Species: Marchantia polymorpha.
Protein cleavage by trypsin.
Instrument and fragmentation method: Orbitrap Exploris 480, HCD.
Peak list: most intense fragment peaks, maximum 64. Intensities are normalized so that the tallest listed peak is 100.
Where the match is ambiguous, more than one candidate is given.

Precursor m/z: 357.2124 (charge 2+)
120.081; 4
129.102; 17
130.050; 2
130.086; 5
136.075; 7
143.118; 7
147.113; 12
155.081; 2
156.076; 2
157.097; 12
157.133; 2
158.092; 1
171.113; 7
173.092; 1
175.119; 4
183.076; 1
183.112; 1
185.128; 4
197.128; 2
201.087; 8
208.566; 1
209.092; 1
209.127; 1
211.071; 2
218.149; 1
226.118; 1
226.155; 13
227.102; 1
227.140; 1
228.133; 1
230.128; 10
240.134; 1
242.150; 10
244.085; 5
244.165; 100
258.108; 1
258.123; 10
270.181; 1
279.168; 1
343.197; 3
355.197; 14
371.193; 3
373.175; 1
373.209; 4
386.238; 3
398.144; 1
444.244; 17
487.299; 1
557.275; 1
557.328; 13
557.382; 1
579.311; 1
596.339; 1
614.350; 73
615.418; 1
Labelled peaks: y2 at 244.165; y6 at 614.350; a2 at 129.102; y4 at 444.244; y3-H2O at 355.197; y2-H2O at 226.155; y5 at 557.328; y1 at 147.113; b2 at 157.097; internal-GLA at 242.150; internal-AE at 201.087; internal-GL at 171.113; internal-GL-CO at 143.118; y1-NH3 at 130.086; internal-LA at 185.128; y3 at 373.209; internal-GLAE at 371.193; internal-LA-CO at 157.133; y6-H2O at 596.339; y5(2+) at 279.168; internal-AE-H2O at 183.076; y2-NH3 at 227.140; internal-AE-CO at 173.092; internal-EP at 227.102; internal-EP-H2O at 209.092; b3 at 270.181
Hits: {"VGLAEPK": "firm, 99%"}
Mass error: -2.4 ppm
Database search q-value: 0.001
Protein match: Nucleolar protein 56 (AXG93_2415s1090, A0A176VUP9)
Organism: Marchantia polymorpha
Observed mass: 712.410 Da
Cleavage: one end was not made by the enzyme
Residues whose order the peaks leave open: none